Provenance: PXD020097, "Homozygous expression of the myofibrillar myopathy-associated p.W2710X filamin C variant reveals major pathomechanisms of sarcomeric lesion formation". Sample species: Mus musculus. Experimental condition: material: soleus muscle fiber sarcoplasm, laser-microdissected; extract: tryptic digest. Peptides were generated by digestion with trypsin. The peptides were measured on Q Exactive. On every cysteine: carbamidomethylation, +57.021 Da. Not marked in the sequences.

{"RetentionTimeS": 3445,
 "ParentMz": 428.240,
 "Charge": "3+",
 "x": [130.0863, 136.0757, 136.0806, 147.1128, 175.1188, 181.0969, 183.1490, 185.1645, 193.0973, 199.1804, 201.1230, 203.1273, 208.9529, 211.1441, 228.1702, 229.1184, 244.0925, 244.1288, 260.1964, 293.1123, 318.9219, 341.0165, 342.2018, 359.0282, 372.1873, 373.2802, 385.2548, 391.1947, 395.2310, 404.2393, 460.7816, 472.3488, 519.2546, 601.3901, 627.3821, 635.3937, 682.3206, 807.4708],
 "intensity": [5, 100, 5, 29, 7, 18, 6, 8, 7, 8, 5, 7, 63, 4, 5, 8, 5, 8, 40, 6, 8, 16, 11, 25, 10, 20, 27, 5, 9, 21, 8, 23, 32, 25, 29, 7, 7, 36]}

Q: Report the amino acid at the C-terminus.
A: K (lysine).

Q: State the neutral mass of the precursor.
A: The m/z less the proton mass (1.00728), all multiplied by 3, is 1281.698 Da.

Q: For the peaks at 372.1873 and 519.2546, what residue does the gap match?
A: The step is 147.0673; phenylalanine (F) has residue mass 147.0684 and matches it.

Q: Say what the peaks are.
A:
y1-NH3	130.0863
imm Y	136.0757
y1	147.1128
internal EV-CO	201.1230
internal EV	229.1184
internal DAG	244.0925
b2	244.1288
y2	260.1964
internal YE	293.1123
internal EVI	342.2018
b4	372.1873
y3	373.2802
y4	472.3488
b5	519.2546
y5	601.3901
b6	682.3206

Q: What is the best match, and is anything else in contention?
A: KDAGFYEVILK (0.99)

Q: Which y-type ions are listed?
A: y1, y2, y3, y4 and y5.

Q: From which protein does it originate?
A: Myomesin-1 (Myom1, Q62234), residues 1403 to 1413.

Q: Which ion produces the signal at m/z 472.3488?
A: At m/z 472.3488: y4, corresponding to the last 4 residues (VILK), charge 1+.

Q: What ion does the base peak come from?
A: Assignment for m/z 136.0757: imm Y, i.e. the immonium ion of tyrosine.